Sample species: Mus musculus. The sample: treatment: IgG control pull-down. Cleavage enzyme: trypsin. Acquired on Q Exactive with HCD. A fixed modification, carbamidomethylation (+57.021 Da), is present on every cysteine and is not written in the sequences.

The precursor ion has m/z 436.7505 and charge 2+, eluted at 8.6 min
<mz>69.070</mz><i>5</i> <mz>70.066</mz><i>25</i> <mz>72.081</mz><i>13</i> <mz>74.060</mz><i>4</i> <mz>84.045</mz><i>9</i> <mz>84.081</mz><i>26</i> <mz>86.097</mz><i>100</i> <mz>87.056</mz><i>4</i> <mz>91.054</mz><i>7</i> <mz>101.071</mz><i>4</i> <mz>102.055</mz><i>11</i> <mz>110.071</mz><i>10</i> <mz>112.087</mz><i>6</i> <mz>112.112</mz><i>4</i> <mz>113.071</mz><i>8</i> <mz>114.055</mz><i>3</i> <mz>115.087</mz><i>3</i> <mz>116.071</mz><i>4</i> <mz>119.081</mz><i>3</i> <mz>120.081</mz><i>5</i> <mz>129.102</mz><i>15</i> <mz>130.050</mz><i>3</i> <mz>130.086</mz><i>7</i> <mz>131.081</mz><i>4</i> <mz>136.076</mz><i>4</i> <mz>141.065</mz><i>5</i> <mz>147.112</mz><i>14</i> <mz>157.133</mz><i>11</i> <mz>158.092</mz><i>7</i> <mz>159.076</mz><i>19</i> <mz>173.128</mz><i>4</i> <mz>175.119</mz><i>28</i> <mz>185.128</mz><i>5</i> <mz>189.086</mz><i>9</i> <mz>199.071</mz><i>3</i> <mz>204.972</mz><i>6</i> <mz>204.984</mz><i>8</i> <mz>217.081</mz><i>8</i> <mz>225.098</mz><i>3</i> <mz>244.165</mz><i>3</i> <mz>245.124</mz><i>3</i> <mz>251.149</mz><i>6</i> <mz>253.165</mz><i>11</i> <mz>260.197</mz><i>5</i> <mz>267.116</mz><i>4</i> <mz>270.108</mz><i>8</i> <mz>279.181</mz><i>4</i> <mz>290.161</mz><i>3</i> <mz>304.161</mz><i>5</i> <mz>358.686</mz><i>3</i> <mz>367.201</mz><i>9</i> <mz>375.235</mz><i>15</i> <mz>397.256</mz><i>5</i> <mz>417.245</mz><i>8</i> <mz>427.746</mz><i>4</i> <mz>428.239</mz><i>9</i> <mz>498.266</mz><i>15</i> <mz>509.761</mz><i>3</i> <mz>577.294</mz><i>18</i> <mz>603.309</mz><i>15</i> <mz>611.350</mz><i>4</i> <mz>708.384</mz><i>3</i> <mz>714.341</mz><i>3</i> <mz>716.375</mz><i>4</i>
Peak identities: y1 +R = 175.119 | y3 +LS = 375.235 | y5 +SD = 577.294 | y6^2 +R = 367.201 | b4 = 498.266 | b5 +L = 611.350 | y1-17 = 158.092 | y2-17 = 245.124 | y6-17^2 = 358.686 | b2-17 = 279.181 | a1 = 112.112 | precursor-18^2 = 427.746 | precursor-17^2 = 428.239 | Imm-L/I = 86.097 | Imm-R-17 = 112.087
Sequence: [+26.0157]-LRSDLSR
Confidence in the match: strong
Theoretical neutral mass: 871.4876 Da
Matched intensity: 39%